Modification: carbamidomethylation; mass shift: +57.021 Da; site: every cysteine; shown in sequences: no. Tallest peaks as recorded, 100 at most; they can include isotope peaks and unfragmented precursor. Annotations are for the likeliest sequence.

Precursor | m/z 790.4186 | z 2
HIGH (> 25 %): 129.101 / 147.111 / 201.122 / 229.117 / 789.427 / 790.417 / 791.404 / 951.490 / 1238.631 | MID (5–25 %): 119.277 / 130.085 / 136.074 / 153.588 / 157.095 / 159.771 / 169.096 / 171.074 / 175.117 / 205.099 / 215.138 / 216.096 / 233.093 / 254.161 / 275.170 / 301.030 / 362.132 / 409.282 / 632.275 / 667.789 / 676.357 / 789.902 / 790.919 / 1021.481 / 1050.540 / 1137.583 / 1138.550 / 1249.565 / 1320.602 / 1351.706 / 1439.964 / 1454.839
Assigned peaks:
b2: 229.117
prec^2+: 790.417
a2: 201.122
y1: 147.111
y1-18: 129.101
y11: 1238.631
y8: 951.490
y10: 1137.583
y1-17: 130.085
prec^2+ M+1: 790.919
y9: 1050.540
y12^2+: 676.357
y12: 1351.706
imm Y: 136.074
int. IT: 215.138
Rank 1: VEITSVYGRDEALK
How sure: 90%
Modifications: none
Chemical formula: C69H114N18O24
Precursor error: -1.7 ppm
Share of listed intensity explained: 56%
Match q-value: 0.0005
Protein: inorganic diphosphatase (ppa, A0A0K2GBL8)
Protein positions: 188-201
Precursor neutral mass: 1578.823 Da

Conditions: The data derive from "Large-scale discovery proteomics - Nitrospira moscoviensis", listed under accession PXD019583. This sample is of Nitrospira moscoviensis origin. Sample conditions: run type: fraction series; strain: M-1; genome: NZ_CP011801.1; material: cells; medium: NOB mineral salts medium with nitrite; setting: membrane bioreactor, steady state; extract: soluble protein fraction, high pH reversed-phase fractionated; fraction: high pH fraction 3. Protein cleavage by trypsin. The peptides were measured on Q Exactive.